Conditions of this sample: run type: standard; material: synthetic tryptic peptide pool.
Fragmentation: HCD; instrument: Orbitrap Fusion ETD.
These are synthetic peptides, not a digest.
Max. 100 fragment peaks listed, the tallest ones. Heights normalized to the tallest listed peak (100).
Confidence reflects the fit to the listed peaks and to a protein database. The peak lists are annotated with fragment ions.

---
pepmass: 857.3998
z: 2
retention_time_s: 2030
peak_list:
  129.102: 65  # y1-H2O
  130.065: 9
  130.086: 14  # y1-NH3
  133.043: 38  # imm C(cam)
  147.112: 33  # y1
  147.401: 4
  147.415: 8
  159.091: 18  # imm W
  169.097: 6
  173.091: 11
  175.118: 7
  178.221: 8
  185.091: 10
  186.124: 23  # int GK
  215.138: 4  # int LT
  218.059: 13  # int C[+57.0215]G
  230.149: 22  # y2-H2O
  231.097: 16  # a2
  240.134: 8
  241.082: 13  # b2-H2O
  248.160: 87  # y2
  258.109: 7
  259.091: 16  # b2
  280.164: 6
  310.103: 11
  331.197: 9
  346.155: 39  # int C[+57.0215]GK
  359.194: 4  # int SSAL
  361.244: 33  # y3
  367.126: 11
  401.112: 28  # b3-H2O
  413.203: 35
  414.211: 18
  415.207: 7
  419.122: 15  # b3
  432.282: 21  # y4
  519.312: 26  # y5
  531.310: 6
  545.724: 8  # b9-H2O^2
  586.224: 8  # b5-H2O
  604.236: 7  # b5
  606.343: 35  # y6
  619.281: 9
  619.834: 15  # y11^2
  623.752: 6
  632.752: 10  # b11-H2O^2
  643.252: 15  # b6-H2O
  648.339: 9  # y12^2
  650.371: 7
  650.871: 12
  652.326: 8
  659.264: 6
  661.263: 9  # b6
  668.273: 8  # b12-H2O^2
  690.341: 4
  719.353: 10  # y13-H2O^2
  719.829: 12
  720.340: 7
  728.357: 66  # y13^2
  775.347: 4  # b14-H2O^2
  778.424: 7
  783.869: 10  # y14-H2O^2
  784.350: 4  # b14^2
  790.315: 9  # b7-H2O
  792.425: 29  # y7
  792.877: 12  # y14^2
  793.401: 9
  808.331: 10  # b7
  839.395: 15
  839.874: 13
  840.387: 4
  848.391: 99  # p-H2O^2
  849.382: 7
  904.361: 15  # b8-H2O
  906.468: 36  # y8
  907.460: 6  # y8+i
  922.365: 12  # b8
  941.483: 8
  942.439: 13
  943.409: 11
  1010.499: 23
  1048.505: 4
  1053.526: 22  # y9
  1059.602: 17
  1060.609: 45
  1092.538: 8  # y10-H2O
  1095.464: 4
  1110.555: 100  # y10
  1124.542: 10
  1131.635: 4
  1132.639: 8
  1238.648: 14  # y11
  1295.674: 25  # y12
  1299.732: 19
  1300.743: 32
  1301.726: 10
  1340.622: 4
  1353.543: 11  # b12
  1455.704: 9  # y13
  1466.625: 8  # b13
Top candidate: EEC[+57.0215]GKGFNWSSALTK
Posterior probability: 0.99
Modified residues: carbamidomethylation on C3
Formula: C74H112N20O25S
Precursor error: +1.3 ppm
Bond coverage: 14 of 14
Specificity: one end was not made by the enzyme
Residues the ladder does not order: none